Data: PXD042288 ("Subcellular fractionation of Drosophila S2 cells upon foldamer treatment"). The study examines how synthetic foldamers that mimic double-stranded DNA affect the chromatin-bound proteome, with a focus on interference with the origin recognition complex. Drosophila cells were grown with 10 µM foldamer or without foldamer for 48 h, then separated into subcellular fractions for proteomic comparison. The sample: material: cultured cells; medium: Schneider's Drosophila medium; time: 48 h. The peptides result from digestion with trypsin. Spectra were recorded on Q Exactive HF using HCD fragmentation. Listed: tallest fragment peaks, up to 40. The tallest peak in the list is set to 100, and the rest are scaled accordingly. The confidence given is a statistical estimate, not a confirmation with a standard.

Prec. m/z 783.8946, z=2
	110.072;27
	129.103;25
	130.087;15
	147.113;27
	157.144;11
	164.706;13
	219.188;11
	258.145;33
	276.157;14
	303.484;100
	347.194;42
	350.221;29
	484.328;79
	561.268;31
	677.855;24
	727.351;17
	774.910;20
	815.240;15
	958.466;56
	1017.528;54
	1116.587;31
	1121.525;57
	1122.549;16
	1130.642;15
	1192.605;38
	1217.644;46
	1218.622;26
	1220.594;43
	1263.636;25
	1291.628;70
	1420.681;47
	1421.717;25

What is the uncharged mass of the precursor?
1565.775 Da, obtained as 2 × (m/z − 1.00728).

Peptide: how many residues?
Its length is 13 residues.

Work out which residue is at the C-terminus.
K = lysine.

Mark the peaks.
147.113  y1
276.157  y2
347.194  y3
727.351  y12(2+)
958.466  b8
1121.525  b9
561.268  b9(2+)
1220.594  b10
1291.628  b11
1420.681  b12
129.103  y1-H2O
130.087  y1-NH3
258.145  y2-H2O
1192.605  a10
1263.636  a11

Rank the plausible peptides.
{"IFEERGPEYVAEK": 0.99}
Likely co-fragmented peptide: IVHTVTTTDDPVIR (2+, m/z 783.93): b3 350.221, y4 484.328, y9 1017.528, y10 1116.587, y11 1217.644